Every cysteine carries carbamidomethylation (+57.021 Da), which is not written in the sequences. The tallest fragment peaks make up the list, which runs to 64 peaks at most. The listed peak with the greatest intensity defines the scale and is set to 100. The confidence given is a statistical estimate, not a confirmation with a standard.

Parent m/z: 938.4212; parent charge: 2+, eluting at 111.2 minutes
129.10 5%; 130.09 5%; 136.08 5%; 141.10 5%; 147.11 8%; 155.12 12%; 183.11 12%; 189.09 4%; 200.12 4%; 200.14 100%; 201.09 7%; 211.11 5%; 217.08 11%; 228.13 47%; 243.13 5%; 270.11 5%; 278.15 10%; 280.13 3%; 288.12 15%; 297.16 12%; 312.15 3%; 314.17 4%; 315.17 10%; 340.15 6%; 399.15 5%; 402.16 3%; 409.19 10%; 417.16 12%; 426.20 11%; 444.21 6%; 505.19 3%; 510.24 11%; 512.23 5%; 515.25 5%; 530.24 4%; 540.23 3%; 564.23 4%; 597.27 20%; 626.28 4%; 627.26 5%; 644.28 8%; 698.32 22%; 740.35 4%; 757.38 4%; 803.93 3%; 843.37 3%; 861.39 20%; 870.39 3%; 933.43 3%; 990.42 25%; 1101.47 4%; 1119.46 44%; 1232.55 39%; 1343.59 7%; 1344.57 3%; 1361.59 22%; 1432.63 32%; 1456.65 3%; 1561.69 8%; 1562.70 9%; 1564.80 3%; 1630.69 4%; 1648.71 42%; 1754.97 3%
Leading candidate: NISEAELEEYTSTMMK
Reliability: 0.99
Theoretical neutral mass: 1874.8278 Da
Explained intensity: 87%
Cleavages seen: 14 of 15
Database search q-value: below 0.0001
Protein match: Secretagogin (Scgn, Q91WD9)
Location: 144-159
Taxon: Mus musculus
Neutral mass: 1874.828 Da
Order not fixed by the main ion series: N1-I2
Identified fragments:
129.10 5% = y1-H2O; 130.09 5% = y1-NH3; 136.08 5% = Y immonium; 141.10 5% = ?; 147.11 8% = y1; 155.12 12% = ?; 183.11 12% = ?; 189.09 4% = internal TS; 200.12 4% = ?; 200.14 100% = a2; 201.09 7% = internal EA; 211.11 5% = b2-NH3; 217.08 11% = internal SE; 228.13 47% = b2; 243.13 5% = internal EL; 270.11 5% = internal SEA-H2O; 278.15 10% = y2; 280.13 3% = ?; 288.12 15% = internal SEA; 297.16 12% = b3-H2O; 312.15 3% = ?; 314.17 4% = internal AEL; 315.17 10% = b3; 340.15 6% = ?; 399.15 5% = ?; 402.16 3% = ?; 409.19 10% = y3; 417.16 12% = internal SEAE; 426.20 11% = b4-H2O; 444.21 6% = b4; 505.19 3% = ?; 510.24 11% = y4; 512.23 5% = ?; 515.25 5% = b5; 530.24 4% = ?; 540.23 3% = ?; 564.23 4% = ?; 597.27 20% = y5; 626.28 4% = b6-H2O; 627.26 5% = b6-NH3; 644.28 8% = b6; 698.32 22% = y6; 740.35 4% = b7-NH3; 757.38 4% = b7; 803.93 3% = ?; 843.37 3% = y7-H2O; 861.39 20% = y7; 870.39 3% = ?; 933.43 3% = ?; 990.42 25% = y8; 1101.47 4% = y9-H2O; 1119.46 44% = y9; 1232.55 39% = y10; 1343.59 7% = y11-H2O; 1344.57 3% = y11-NH3; 1361.59 22% = y11; 1432.63 32% = y12; 1456.65 3% = ?; 1561.69 8% = y13; 1562.70 9% = y13+i; 1564.80 3% = ?; 1630.69 4% = y14-H2O; 1648.71 42% = y14; 1754.97 3% = ?

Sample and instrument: Derived from Mus musculus. Frozen retinas ground in liquid nitrogen, lysed in SDC buffer, reduced with TCEP, alkylated with chloroacetamide, digested with Lys-C and trypsin, desalted on C18; label-free DDA LC-MS/MS on Q Exactive, MaxQuant/MaxLFQ quantification. Sample conditions: material: retina; genotype: wild type; health: healthy; time: postnatal day 38; setting: dark rearing to postnatal day 28, then cyclic light rearing for 9 days; sex: female. Peptides were generated by digestion with trypsin. Instrument used: Q Exactive. Fragmentation used: HCD.